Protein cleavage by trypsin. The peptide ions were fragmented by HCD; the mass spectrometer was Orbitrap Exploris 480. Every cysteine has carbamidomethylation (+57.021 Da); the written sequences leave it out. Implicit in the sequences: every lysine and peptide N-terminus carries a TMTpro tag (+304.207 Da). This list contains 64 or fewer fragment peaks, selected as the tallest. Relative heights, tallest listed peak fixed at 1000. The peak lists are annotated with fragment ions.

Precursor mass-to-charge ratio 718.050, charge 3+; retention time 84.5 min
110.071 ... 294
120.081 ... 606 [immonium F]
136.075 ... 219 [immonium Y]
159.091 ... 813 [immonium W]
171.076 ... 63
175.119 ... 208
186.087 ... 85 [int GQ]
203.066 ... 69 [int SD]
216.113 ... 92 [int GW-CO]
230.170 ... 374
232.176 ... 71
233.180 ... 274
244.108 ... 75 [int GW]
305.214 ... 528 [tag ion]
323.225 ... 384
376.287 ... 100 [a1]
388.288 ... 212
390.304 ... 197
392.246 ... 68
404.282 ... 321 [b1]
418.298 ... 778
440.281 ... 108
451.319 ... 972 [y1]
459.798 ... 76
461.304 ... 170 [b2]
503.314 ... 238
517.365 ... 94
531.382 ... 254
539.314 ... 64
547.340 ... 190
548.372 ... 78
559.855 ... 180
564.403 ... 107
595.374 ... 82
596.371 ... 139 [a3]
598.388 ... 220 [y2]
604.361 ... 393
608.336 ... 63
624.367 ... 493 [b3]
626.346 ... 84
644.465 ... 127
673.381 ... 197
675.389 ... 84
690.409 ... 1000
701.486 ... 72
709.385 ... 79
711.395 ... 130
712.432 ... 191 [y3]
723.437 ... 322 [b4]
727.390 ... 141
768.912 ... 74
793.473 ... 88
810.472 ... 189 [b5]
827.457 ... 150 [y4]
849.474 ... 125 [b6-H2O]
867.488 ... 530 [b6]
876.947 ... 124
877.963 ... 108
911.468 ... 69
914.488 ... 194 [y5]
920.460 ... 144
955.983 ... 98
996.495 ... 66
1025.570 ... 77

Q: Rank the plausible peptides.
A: VGYVSGWGQSDNFK
Conf.: 0.99